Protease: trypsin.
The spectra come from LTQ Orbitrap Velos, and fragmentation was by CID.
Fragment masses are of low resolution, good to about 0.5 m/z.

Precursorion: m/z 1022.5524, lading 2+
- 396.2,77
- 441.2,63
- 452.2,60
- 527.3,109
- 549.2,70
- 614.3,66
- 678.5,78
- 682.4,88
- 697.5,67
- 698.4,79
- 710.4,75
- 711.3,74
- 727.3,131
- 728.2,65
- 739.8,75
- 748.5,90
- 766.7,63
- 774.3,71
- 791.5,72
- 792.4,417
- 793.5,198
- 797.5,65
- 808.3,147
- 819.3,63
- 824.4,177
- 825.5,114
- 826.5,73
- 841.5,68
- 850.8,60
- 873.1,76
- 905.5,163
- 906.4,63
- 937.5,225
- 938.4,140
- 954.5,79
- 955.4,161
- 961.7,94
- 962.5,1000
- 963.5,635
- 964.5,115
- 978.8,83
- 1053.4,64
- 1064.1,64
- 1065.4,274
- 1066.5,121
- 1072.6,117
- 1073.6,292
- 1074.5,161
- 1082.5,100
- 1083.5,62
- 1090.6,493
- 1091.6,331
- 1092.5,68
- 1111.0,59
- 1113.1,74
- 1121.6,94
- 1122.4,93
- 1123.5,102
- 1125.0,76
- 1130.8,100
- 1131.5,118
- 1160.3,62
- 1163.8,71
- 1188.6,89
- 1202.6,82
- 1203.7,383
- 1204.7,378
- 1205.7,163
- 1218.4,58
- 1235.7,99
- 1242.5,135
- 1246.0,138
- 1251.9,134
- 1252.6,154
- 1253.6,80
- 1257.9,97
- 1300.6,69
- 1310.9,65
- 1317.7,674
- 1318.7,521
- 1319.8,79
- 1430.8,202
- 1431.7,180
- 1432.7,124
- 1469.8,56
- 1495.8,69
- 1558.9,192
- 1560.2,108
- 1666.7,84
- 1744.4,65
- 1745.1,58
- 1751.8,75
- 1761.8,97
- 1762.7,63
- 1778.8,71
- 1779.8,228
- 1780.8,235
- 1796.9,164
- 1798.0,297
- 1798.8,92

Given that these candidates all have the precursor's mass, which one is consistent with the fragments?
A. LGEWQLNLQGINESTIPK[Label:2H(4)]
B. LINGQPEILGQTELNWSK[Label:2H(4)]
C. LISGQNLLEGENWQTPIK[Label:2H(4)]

Candidate A, LGEWQLNLQGINESTIPK[Label:2H(4)].

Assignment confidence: 0.99
Fragment ions:
549.2 → y5
614.3 → b5
678.5 → y6
710.4 → b6-NH3
727.3 → b6
728.2 → b6 isotope
774.3 → y7-H2O
792.4 → y7
793.5 → y7 isotope
824.4 → b7-NH3
825.5 → b7-NH3 isotope
841.5 → b7
873.1 → y15²⁺
905.5 → y8
906.4 → y8 isotope
937.5 → b8-NH3
938.4 → b8-NH3 isotope
954.5 → b8
962.5 → y9
963.5 → y9 isotope
1065.4 → b9-NH3
1066.5 → b9-NH3 isotope
1072.6 → y10-H2O
1073.6 → y10-NH3
1074.5 → y10-NH3 isotope
1082.5 → b9
1083.5 → b9 isotope
1090.6 → y10
1091.6 → y10 isotope
1121.6 → b10-H2O
1203.7 → y11
1252.6 → b11
1253.6 → b11 isotope
1317.7 → y12
1318.7 → y12 isotope
1430.8 → y13
1431.7 → y13 isotope
1495.8 → b13
1558.9 → y14
1778.8 → b16-H2O
1779.8 → b16-NH3
1780.8 → b16-NH3 isotope
1796.9 → b16